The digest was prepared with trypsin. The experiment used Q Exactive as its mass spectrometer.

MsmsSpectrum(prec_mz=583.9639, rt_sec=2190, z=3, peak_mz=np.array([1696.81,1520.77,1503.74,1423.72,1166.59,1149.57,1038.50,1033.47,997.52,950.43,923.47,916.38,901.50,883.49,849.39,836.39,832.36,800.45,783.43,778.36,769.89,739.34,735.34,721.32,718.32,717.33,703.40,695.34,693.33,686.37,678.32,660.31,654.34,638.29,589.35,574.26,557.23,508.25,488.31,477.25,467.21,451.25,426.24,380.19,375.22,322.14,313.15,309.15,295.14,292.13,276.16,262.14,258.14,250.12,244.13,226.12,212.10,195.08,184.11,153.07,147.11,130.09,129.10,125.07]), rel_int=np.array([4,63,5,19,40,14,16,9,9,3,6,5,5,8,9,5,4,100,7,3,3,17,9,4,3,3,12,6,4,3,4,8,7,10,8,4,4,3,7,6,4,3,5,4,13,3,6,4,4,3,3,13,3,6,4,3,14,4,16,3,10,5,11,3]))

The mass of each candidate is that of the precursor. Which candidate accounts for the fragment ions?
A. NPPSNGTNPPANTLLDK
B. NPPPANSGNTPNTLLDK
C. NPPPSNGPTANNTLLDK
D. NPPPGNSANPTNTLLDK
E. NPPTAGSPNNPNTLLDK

NPPPANSGNTPNTLLDK, candidate B. Matches among the b and y ions: 9 for A, 17 for B, 9 for C, 13 for D and 12 for E.

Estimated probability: 0.99
What each peak is: y7+ = 800.45, y15-H2O+ = 1520.77, y14-H2O+ = 1423.72, a2+ = 184.11, b2+ = 212.10, y2+ = 262.14, y3+ = 375.22, y6+ = 703.40, y1-H2O+ = 129.10, y1+ = 147.11, b9+ = 849.39, b8+ = 735.34, y9-H2O+ = 997.52, y5+ = 589.35, y8-H2O+ = 883.49, b7-H2O+ = 660.31, PNTLLD internal = 654.34, y7-NH3+ = 783.43, y4+ = 488.31, b5+ = 477.25, NTP internal = 313.15, y8+ = 901.50, PNTL internal = 426.24, y1-NH3+ = 130.09, b7+ = 678.32, b9-NH3+ = 832.36, PPAN internal = 380.19, b6-NH3+ = 574.26, b3+ = 309.15, b2-NH3+ = 195.08, NTP-H2O internal = 295.14, y2-H2O+ = 244.13, b8-NH3+ = 718.32, b10+ = 950.43, b8-H2O+ = 717.33, b3-NH3+ = 292.13, y6-NH3+ = 686.37, y15++ = 769.89, y8++ = 451.25